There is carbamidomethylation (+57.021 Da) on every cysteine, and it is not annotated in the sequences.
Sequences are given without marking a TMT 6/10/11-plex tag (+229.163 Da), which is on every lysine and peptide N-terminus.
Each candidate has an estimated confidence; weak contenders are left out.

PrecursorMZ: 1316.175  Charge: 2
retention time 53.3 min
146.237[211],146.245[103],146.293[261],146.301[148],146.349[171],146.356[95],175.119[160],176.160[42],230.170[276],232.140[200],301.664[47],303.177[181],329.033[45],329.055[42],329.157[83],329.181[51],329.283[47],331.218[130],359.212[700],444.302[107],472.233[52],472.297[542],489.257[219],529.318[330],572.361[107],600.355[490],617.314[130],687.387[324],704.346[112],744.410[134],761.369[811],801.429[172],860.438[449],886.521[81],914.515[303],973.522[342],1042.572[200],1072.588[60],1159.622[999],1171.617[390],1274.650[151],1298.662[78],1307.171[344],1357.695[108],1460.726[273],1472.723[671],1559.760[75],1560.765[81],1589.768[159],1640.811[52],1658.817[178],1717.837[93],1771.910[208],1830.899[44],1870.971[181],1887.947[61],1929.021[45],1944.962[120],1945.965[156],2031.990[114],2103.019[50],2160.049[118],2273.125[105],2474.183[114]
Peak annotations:
175.119: y1
232.140: y2
303.177: y3
489.257: y4
617.314: y5
704.346: y6
761.369: y7
860.438: y8
973.522: y9
1072.588: y10
1159.622: y11
1274.650: y12
1460.726: y13
1589.768: y14
1717.837: y15
1830.899: y16
1887.947: y17
1944.962: y18
2031.990: y19
2103.019: y20
2160.049: y21
2273.125: y22
359.212: b1
472.297: b2
529.318: b3
600.355: b4
687.387: b5
744.410: b6
801.429: b7
914.515: b8
1042.572: b9
1171.617: b10
1357.695: b11
1472.723: b12
1559.760: b13
1658.817: b14
1771.910: b15
1870.971: b16
472.233: y4-NH3
1640.811: b14-H2O
331.218: a1
444.302: a2
572.361: a4
886.521: a8
1307.171: p-H2O^2
329.181: internal-LGAS
230.170: cleaved tag
1560.765: b13 isotope
1945.965: y18 isotope
Possible sequences:
- ELGASGGLQEWDSVIVGSQWAGR | 99%
Monoisotopic mass: 2630.3292 Da
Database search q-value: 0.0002

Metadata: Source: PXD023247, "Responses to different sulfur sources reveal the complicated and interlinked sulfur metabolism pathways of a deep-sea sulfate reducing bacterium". Origin (species): Oceanidesulfovibrio marinus. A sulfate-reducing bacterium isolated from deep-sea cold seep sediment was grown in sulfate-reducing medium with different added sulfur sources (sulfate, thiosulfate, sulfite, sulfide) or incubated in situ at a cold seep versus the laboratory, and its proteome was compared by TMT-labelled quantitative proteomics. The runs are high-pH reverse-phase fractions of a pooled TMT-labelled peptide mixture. Sample conditions: run type: fraction series; strain: CS1; material: cells. Peptides were generated by digestion with trypsin. MS2 spectra: HCD, acquired on Q Exactive Plus.